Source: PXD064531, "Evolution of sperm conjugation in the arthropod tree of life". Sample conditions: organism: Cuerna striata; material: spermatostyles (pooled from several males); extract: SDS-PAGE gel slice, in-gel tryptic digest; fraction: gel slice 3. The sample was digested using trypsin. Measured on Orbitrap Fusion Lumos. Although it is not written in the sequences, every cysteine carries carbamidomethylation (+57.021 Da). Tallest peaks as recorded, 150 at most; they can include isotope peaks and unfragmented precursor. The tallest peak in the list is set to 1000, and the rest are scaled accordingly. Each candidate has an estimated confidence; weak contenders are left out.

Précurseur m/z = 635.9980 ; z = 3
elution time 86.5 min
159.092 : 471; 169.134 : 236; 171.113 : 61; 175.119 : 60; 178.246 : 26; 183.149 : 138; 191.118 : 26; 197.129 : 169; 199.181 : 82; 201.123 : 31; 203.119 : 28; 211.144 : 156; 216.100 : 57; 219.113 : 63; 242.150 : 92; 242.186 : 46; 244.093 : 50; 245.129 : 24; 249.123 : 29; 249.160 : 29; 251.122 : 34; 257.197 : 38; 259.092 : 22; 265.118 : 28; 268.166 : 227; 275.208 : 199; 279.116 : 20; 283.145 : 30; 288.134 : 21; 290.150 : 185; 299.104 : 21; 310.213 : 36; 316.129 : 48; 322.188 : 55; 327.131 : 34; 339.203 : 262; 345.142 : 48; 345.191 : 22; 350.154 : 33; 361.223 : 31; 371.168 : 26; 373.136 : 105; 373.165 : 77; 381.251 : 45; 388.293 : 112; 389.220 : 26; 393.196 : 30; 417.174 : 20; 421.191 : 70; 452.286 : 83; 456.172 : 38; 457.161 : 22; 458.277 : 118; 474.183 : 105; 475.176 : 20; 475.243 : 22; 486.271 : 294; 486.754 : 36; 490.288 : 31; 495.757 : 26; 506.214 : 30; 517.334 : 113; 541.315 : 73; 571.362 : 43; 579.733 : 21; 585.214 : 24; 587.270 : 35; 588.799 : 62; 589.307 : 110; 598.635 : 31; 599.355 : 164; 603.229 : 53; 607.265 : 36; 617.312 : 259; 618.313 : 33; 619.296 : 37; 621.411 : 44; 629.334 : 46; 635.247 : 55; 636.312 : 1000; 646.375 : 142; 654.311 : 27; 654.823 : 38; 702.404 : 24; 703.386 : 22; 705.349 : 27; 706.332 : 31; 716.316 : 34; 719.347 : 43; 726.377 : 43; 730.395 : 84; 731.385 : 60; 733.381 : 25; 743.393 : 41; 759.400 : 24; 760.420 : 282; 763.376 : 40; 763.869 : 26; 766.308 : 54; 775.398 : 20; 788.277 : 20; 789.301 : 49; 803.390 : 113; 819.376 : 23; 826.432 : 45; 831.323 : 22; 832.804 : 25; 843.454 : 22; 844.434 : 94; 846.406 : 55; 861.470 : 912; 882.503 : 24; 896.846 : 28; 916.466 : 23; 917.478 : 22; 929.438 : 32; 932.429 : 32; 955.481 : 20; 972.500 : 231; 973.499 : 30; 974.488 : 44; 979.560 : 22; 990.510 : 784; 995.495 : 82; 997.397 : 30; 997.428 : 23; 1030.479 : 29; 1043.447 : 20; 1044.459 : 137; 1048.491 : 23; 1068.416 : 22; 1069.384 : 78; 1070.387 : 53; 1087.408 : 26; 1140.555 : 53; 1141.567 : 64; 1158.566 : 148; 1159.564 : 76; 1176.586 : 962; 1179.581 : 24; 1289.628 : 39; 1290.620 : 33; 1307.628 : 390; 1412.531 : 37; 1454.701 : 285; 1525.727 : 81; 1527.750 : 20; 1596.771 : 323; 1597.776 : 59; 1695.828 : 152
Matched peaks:
275.21  y2 +KK
388.29  y3 +I
517.33  y4 +E
646.38  y5 +E
760.42  y6 +N
861.47  y7 +T
990.51  y8 +E
495.76  y8^2
1176.59  y9 +W
588.80  y9^2
1307.63  y10 +M
654.31  y10^2
1454.70  y11 +F
1525.73  y12 +A
763.38  y12^2
1596.77  y13 +A
1695.83  y14 +V
211.14  b2 +LP
310.21  b3 +V
381.25  b4 +A
452.29  b5 +A
599.36  b6 +F
730.40  b7 +M
916.47  b8 +W
257.20  y2-H2O
743.39  y6-NH3
843.45  y7-H2O
844.43  y7-NH3
972.50  y8-H2O
486.75  y8-H2O^2
1289.63  y10-H2O
719.35  y11-NH3^2
183.15  a2
571.36  a6
702.40  a7
169.13  PV-CO internal
171.11  VA internal
191.12  AF-CO internal
197.13  PV internal
216.10  TN internal
219.11  AF internal
242.15  VAA internal
242.19  IK internal
244.09  NE internal
251.12  FM-CO internal
259.09  EE internal
268.17  PVA internal
279.12  FM internal
288.13  WE-CO internal
290.15  AAF internal
316.13  WE internal
327.13  ETN-H2O internal
339.20  PVAA internal
345.14  ETN internal
350.15  AFM internal
373.14  NEE internal
389.22  VAAF internal
417.17  WET internal
421.19  AAFM internal
474.18  ETNE internal
486.27  PVAAF internal
617.31  PVAAFM internal
159.09  imm W
618.31  PVAAFM internal iso1
973.50  y8-H2O iso1
1290.62  y10-H2O iso1
1597.78  y13 iso1
Assignment: LPVAAFMWETNEEIKK
Reliability: firm
PTMs: none
Matched intensity: 68%
Protein match: glutathione transferase (g.20811, A0A1B6FVC9)
Measured neutral mass: 1904.972 Da
Order taken from the database: L1-P2